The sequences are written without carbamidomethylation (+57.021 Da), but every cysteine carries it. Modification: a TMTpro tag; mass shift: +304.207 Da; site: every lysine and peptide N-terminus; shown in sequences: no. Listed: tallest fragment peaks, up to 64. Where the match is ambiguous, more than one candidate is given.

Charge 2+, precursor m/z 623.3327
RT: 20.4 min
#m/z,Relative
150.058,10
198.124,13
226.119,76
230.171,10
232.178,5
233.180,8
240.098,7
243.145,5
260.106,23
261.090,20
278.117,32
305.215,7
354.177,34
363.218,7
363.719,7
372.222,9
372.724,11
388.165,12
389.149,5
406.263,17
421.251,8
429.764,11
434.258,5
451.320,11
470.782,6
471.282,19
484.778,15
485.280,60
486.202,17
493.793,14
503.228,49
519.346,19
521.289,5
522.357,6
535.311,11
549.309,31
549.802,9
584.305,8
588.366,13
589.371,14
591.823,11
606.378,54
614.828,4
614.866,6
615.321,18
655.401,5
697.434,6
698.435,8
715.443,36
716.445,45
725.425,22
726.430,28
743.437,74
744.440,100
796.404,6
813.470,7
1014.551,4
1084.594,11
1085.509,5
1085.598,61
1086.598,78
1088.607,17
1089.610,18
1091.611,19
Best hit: TLSHPQQM
Assignment confidence: 99%
Modifications: only the fixed ones | Molecular formula: C47[13C]7H89N13[15N]2O16S | Precursor mass error: +0.0 ppm | Matched intensity: 37% | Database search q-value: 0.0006 | From protein: Talin-1 (Tln1, P26039) | Protein's organism: Mus musculus | Termini: one end was not made by the enzyme
Marked peaks: {"y1": 150.058, "y2-H2O": 260.106, "y2-NH3": 261.090, "y2": 278.117, "whole tag": 305.215, "internal PQQ": 354.177, "b4-H2O++": 363.218, "b4++": 372.222, "y3-H2O": 388.165, "y3-NH3": 389.149, "b1": 406.263, "b6++": 484.778, "y4-NH3": 486.202, "y4": 503.228, "b2": 519.346, "b3-H2O": 588.366, "b3": 606.378, "a4": 715.443, "b4-H2O": 725.425, "b4": 743.437}

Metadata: The biological source of the sample is Mus musculus. Sample details: extract: streptavidin-enriched biotinylated proteins; fraction: fraction 5. Proteins were digested with trypsin. The method of fragmentation was HCD.